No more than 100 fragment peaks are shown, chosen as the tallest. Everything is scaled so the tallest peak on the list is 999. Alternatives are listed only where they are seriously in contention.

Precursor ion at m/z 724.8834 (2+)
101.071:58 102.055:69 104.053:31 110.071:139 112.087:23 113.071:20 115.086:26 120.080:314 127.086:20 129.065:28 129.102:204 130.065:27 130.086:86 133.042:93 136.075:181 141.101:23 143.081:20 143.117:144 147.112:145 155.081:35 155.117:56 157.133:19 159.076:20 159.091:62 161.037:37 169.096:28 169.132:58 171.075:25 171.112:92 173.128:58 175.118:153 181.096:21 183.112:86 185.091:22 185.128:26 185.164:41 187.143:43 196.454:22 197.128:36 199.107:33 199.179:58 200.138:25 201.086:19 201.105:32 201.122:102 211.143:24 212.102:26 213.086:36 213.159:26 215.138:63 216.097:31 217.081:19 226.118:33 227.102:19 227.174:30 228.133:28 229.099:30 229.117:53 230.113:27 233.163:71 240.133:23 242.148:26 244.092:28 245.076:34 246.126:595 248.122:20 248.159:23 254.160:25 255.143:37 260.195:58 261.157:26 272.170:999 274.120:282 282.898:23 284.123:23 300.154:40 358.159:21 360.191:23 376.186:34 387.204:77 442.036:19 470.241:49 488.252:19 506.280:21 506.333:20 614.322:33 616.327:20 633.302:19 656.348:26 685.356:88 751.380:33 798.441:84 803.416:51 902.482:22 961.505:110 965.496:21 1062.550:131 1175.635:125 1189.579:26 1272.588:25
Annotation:
mz,ion
175.118,y_1 +R
272.170,y_2 +P
614.322,y_5 +QVD
685.356,y_6 +A
798.441,y_7 +L
961.505,y_8 +Y
1175.635,y_10 +LT
274.120,b_2 +C(cam)I
387.204,b_3 +L
488.252,b_4 +T
1062.550,b_9
254.160,y_2-H2O
255.143,y_2-NH3
470.241,b_4-H2O
633.302,b_5-H2O
133.042,a_1
246.126,a_2
157.133,int LA-CO
185.091,int DP-CO
185.128,int LA
187.143,int LT-CO
197.128,int LT-H2O
199.179,int IL-CO
200.138,int QV-CO
213.086,int DP
215.138,int LT
227.174,int IL
228.133,int QV
101.071,immonium Q
112.087,immonium R-NH3
136.075,immonium Y
Best hit: C(cam)ILTYLAQVDPR (confidence 99%)
Modified residues: carbamidomethylation on C1 | Chemical formula: C64H105N17O19S | Calculated monoisotopic mass: 1447.7493 Da | Precursor mass error: +2.0 ppm | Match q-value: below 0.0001 | Observed mass: 1447.752 Da

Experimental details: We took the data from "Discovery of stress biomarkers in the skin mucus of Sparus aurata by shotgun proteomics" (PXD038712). Sampled organism(s): Sparus aurata. Recorded for this sample: material: skin mucus; treatment: hypoxia. Peptides were produced with trypsin as the protease. Spectra were acquired on Q Exactive.